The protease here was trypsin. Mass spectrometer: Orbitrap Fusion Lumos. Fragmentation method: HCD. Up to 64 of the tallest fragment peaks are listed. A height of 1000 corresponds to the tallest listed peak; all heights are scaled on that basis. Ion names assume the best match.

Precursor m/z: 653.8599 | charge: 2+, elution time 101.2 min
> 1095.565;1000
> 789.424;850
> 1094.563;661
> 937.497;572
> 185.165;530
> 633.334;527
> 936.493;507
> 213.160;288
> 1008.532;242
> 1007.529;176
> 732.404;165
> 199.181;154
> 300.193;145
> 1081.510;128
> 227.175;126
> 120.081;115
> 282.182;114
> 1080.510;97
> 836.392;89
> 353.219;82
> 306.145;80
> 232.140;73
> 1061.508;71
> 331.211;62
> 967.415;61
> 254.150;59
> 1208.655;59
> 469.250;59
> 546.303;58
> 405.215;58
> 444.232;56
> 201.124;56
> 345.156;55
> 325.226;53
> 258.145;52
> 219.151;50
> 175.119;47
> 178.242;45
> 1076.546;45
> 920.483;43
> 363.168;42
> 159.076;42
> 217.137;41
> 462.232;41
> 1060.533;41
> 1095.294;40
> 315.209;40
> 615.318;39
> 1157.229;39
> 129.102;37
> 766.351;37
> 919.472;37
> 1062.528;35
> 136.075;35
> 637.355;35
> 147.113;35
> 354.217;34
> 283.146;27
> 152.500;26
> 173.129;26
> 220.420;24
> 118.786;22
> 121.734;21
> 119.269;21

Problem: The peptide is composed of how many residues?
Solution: 13 residues in total.

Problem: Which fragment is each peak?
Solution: y1 (175.119), y2 (232.140), y3 (331.211), y5 (546.303), y6 (633.334), y7 (732.404), y8 (789.424), y9 (936.493), y10 (1007.529), y11 (1094.563), b2 (213.160), b3 (300.193), y6-H2O (615.318), y9-NH3 (919.472), y11-H2O (1076.546), b3-H2O (282.182), b4-H2O (353.219), a2 (185.165), internal SA (159.076), internal LS-CO (173.129), internal LS (201.124), internal TVG (258.145), internal SAF (306.145), internal SAFG (363.168), immonium F (120.081), y9-NH3 iso1 (920.483), y9 iso1 (937.497)

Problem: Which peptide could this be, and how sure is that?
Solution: VLSAFGVSNTVGR
Estimated probability: 0.99
Other contenders: none in contention

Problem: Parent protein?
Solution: Major facilitator superfamily (MFS) profile domain-containing protein (mct-6, O17328), residues 430 to 442.

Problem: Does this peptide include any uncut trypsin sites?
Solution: Zero.

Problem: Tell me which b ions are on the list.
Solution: b2 and b3.

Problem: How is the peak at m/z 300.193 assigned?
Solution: The peak at m/z 300.193 belongs to b3, i.e. the first 3 residues (VLS), charge 1+.